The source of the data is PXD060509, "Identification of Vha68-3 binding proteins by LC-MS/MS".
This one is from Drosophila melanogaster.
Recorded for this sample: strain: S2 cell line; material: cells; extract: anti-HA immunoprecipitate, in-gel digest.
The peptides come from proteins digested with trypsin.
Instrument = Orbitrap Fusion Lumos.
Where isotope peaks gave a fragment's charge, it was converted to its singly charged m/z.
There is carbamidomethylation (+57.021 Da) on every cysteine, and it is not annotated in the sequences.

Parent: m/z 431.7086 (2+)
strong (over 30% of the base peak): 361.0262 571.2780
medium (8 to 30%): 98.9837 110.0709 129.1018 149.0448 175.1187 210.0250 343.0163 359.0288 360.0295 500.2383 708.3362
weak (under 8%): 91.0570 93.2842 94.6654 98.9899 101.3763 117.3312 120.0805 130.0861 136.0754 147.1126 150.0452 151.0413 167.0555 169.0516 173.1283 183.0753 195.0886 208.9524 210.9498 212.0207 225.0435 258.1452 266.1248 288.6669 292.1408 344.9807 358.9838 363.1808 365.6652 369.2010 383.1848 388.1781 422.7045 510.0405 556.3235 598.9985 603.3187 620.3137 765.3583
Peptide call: PGHAMGHR
Certainty: 0.99
Precursor mass error: -0.2 ppm; Explained intensity: 28%; Cleavages seen: 6 of 7; Precursor neutral mass: 861.403 Da; Cleavage: one end was not made by the enzyme
Matched peaks: [(110.0709, "H immonium"), (175.1187, "y1"), (266.1248, "GHA internal"), (292.1408, "b3"), (363.1808, "b4"), (369.2010, "y3"), (383.1848, "y7^2"), (422.7045, "precursor-H2O^2"), (500.2383, "y4"), (571.2780, "y5"), (708.3362, "y6"), (765.3583, "y7")]